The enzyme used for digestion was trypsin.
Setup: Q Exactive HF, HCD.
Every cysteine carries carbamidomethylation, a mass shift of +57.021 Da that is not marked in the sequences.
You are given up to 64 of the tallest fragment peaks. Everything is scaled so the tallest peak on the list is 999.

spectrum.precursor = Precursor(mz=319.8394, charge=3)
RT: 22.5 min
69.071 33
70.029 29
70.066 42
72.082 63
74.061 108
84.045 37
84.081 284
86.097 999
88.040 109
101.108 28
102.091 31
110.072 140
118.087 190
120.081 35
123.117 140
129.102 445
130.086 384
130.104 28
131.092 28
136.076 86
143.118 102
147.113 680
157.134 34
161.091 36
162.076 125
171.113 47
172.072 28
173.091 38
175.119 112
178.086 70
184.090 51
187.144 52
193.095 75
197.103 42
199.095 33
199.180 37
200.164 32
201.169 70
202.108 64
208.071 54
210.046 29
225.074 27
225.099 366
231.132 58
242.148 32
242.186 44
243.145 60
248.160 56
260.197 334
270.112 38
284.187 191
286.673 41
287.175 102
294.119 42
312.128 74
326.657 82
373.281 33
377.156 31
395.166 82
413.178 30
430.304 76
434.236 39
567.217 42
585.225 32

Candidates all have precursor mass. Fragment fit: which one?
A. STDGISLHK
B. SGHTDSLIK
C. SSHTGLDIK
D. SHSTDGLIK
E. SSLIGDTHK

Answer D: SHSTDGLIK. A count of matched b and y ions gives 2 for A, 6 for B, 5 for C, 10 for D and 2 for E.

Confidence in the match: very high
Identified fragments:
y1	147.113
y1²⁺	74.061
y2	260.197
y3	373.281
y3²⁺	187.144
y4	430.304
b2	225.099
b3	312.128
b4	413.178
b6	585.225
y1-H2O	129.102
y1-NH3	130.086
y2-H2O	242.186
b3-H2O	294.119
b4-H2O	395.166
b6-H2O	567.217
a2	197.103
internal GL-CO	143.118
internal GL	171.113
imm K-NH3	84.081
imm L/I	86.097
imm D	88.040
imm K	101.108
imm H	110.072
y1-H2O isotope	130.104